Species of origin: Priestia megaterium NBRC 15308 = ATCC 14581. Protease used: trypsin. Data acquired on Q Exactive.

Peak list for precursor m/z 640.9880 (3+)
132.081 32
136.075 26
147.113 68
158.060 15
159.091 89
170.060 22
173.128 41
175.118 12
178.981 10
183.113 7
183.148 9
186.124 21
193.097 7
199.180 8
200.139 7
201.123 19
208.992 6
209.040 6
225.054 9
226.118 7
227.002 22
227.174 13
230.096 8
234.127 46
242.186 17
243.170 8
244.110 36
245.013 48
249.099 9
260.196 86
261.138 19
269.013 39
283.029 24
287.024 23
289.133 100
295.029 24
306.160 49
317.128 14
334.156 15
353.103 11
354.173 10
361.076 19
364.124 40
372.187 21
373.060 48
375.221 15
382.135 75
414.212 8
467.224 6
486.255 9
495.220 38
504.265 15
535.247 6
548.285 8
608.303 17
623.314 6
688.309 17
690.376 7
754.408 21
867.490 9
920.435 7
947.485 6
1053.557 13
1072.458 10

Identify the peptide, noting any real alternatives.
1) WFAGKDYADLLHEDLK | near certain

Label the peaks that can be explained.
y1 = 147.113, y2 = 260.196, y3 = 375.221, y4 = 504.265, y6 = 754.408, y7 = 867.490, y9 = 1053.557, b2 = 334.156, y2-H2O = 242.186, y2-NH3 = 243.170, y4-H2O = 486.255, y5-H2O = 623.314, b6-NH3 = 688.309, a2 = 306.160, internal HED-H2O = 364.124, internal AGKD = 372.187, internal HED = 382.135, internal LHED = 495.220, Imm-Y = 136.075, Imm-W = 159.091